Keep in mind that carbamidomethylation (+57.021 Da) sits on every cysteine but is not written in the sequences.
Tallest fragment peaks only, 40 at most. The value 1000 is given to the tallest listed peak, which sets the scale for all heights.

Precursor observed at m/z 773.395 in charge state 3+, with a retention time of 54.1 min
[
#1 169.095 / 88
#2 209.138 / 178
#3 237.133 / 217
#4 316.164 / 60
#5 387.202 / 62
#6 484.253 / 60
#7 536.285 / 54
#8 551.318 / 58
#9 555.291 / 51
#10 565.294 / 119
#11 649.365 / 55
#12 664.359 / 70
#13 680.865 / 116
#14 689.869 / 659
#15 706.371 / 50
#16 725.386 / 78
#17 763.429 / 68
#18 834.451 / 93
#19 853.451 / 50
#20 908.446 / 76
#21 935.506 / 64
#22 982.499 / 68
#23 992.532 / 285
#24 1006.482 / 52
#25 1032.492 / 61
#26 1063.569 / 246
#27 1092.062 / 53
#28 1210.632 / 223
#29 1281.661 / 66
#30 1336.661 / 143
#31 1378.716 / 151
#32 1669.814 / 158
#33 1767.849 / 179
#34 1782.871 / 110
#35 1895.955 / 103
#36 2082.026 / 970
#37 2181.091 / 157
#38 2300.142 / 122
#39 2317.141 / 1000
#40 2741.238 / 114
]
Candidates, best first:
1. HVADILGFEGNEKLEDLYQK	0.90
Mods: none
Molecular formula: C104H160N26O34
Theoretical neutral mass: 2317.1590 Da
Share of listed intensity explained: 40%
Cleavages seen: 9 of 19
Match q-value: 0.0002
Protein match: Eukaryotic translation initiation factor 2 subunit 1 (eIF2alpha, P41374)
Order taken from the database: A3-D4, G10-D16, L17-K20
Explained peaks:
[
#1 169.095 / 88 "unknown"
#2 209.138 / 178 "a(2)+"
#3 237.133 / 217 "b(2)+"
#4 316.164 / 60 "unknown"
#5 387.202 / 62 "unknown"
#6 484.253 / 60 "unknown"
#7 536.285 / 54 "b(5)+"
#8 551.318 / 58 "y(4)+"
#9 555.291 / 51 "unknown"
#10 565.294 / 119 "unknown"
#11 649.365 / 55 "b(6)+"
#12 664.359 / 70 "unknown"
#13 680.865 / 116 "unknown"
#14 689.869 / 659 "unknown"
#15 706.371 / 50 "b(7)+"
#16 725.386 / 78 "unknown"
#17 763.429 / 68 "unknown"
#18 834.451 / 93 "unknown"
#19 853.451 / 50 "b(8)+"
#20 908.446 / 76 "unknown"
#21 935.506 / 64 "unknown"
#22 982.499 / 68 "b(9)+"
#23 992.532 / 285 "unknown"
#24 1006.482 / 52 "unknown"
#25 1032.492 / 61 "y(18)-H2O++"
#26 1063.569 / 246 "unknown"
#27 1092.062 / 53 "unknown"
#28 1210.632 / 223 "unknown"
#29 1281.661 / 66 "unknown"
#30 1336.661 / 143 "y(11)+"
#31 1378.716 / 151 "unknown"
#32 1669.814 / 158 "y(14)+"
#33 1767.849 / 179 "b(16)+"
#34 1782.871 / 110 "y(15)+"
#35 1895.955 / 103 "y(16)+"
#36 2082.026 / 970 "y(18)+"
#37 2181.091 / 157 "y(19)+"
#38 2300.142 / 122 "unknown"
#39 2317.141 / 1000 "unknown"
#40 2741.238 / 114 "unknown"
]

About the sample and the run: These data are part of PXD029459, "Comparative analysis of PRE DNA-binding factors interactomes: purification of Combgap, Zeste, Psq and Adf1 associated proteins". Sample species: Drosophila melanogaster. Conditions of this sample: strain: S2 cells; material: nuclear extract; extract: immunoprecipitation eluate. Digest: trypsin. Data were collected on Orbitrap Fusion Lumos.